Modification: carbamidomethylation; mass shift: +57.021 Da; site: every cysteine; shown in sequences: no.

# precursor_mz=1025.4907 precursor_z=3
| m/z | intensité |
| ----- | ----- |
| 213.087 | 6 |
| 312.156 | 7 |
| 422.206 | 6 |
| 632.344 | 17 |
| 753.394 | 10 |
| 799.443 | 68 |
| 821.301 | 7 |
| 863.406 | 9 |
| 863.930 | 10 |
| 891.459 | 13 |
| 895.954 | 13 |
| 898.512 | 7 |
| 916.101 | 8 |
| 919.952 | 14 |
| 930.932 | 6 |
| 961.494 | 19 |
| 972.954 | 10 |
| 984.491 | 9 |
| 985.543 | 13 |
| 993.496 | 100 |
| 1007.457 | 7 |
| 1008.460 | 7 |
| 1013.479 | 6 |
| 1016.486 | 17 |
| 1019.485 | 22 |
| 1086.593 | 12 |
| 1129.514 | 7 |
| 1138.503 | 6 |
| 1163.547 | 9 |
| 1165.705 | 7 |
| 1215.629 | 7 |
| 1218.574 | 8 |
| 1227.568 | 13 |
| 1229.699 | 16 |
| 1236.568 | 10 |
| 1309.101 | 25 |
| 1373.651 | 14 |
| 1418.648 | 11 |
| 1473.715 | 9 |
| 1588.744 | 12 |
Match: ETVKYEEELDLHDEEETSVPGRPGSTK
How sure: fairly confident
Lower-ranked matches: none found
Bonds covered: 12 of 26 | Protein's organism: Homo sapiens
Fragment assignments: y(8) 799.443, y(9) 898.512, y(10) 985.543, y(11) 1086.593, y(12) 1215.629, y(14) 1473.715, y(15) 1588.744, y(16)++ 863.406, y(17)++ 919.952, y(22)++ 1227.568, y(23)++ 1309.101, b(8) 1008.460, b(10) 1236.568, b(19)++ 1138.503, b(2)-H2O 213.087, b(3)-H2O 312.156, b(19)-H2O++ 1129.514, parent-H2O+++ 1019.485

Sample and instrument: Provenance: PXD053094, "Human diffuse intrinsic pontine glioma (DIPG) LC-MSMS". The sample analysed here came from Homo sapiens. Conditions of this sample: material: anti-Flag immunoprecipitate from whole-cell lysate; extract: Flag affinity pull-down, SDS-PAGE gel bands. The enzyme used for digestion was trypsin. Instrument used: Q Exactive HF. Fragmentation used: HCD.